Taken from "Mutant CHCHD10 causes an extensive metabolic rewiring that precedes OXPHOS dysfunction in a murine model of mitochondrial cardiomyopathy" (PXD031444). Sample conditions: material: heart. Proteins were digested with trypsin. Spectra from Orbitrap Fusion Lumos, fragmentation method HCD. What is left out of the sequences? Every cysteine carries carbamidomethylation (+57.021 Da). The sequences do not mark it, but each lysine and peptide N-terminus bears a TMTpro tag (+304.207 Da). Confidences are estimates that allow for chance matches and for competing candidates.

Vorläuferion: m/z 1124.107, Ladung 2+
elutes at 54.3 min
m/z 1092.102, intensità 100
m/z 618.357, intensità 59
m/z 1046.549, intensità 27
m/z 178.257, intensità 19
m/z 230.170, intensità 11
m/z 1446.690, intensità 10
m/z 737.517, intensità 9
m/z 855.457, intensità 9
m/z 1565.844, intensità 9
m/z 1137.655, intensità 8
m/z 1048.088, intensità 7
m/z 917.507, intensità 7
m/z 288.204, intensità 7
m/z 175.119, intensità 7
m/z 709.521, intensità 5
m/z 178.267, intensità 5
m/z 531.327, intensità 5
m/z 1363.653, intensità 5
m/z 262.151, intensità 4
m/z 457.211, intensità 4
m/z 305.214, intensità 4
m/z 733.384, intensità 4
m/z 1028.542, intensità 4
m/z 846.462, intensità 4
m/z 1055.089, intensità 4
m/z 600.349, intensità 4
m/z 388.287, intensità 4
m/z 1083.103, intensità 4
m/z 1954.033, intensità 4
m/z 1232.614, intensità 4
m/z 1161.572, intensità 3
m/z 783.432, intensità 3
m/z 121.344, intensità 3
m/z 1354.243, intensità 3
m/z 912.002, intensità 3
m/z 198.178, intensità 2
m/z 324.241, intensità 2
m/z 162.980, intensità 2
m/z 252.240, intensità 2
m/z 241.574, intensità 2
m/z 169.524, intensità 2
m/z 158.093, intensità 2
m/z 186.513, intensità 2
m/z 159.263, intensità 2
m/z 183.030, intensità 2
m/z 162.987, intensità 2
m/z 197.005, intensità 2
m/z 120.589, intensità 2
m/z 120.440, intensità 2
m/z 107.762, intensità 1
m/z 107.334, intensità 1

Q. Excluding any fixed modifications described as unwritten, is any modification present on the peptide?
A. Yes, namely oxidation on M2.

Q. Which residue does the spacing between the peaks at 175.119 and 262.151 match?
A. Spacing 87.032 -> serine (S), residue mass 87.032.

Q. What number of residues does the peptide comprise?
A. 15 residues.

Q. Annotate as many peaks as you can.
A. {"y(1)-NH3": 158.093, "y(1)": 175.119, "y(2)": 262.151, "tag ion": 305.214, "y(5)": 531.327, "y(6)-H2O": 600.349, "y(6)": 618.357, "a(1)": 709.521, "y(7)": 733.384, "b(1)": 737.517, "y(8)": 846.462, "y(9)": 917.507, "y(10)-H2O": 1028.542, "y(10)": 1046.549, "precursor-CH4SO++": 1092.102, "b(5)-CH4SO": 1137.655, "y(11)": 1161.572, "y(12)": 1232.614, "y(13)": 1363.653, "y(14)-CH4SO": 1446.690, "b(9)-CH4SO": 1565.844}

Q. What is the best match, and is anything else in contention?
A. KM[Oxidation]MADEALDSGLVSR
How sure: 90%
Runners-up: KMM[Oxidation]ADEALDSGLVSR 5%

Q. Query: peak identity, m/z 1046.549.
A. m/z 1046.549 = y(10); the last 10 residues (EALDSGLVSR), charge 1+.

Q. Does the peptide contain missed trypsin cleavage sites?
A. Missed cleavage count: 1; located after K1.